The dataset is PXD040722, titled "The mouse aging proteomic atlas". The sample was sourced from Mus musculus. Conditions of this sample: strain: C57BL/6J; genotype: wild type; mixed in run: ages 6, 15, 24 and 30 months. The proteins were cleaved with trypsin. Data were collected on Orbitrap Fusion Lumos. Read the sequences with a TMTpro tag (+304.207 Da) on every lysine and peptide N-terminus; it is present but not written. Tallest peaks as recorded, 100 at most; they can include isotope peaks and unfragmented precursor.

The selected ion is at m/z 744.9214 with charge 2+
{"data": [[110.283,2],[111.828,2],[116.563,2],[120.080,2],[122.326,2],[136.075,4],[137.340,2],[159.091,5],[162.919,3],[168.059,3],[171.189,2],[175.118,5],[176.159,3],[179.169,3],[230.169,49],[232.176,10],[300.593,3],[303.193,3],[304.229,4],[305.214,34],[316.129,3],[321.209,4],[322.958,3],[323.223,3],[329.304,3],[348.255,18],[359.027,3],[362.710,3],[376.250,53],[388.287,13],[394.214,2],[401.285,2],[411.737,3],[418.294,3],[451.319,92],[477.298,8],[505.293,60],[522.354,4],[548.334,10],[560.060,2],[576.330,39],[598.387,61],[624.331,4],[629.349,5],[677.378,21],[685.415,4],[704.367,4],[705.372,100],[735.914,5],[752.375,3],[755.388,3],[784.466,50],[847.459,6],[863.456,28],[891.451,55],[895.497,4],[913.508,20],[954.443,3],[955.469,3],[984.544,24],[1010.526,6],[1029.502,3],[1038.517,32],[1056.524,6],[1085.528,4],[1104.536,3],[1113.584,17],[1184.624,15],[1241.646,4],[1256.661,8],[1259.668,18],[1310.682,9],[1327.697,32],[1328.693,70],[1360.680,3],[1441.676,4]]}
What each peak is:
* 705.372 = b4
* 451.319 = y1
* 598.387 = y2
* 505.293 = b2
* 891.451 = b5
* 376.250 = b1
* 784.466 = y3
* 576.330 = b3
* 305.214 = cleaved tag
* 1038.517 = b6
* 863.456 = a5
* 984.544 = y5
* 677.378 = a4
* 913.508 = y4
* 348.255 = a1
* 1113.584 = y6
* 548.334 = a3
* 477.298 = a2
* 1010.526 = a6
* 735.914 = parent-H2O^2+
* 159.091 = Imm-W
* 895.497 = y4-H2O
* 316.129 = EW internal
* 120.080 = Imm-F
Likeliest peptide: AEAEWFK
Probability: 99%
Close rivals: none found
PTMs: only the fixed ones
Formula: C58[13C]14H107N11[15N]4O18
Theoretical neutral mass: 1487.8270 Da
Bonds covered: 6 of 6
Protein match: Titin (Ttn, A2ASS6)
Species: Mus musculus
Order not fixed by the main ion series: none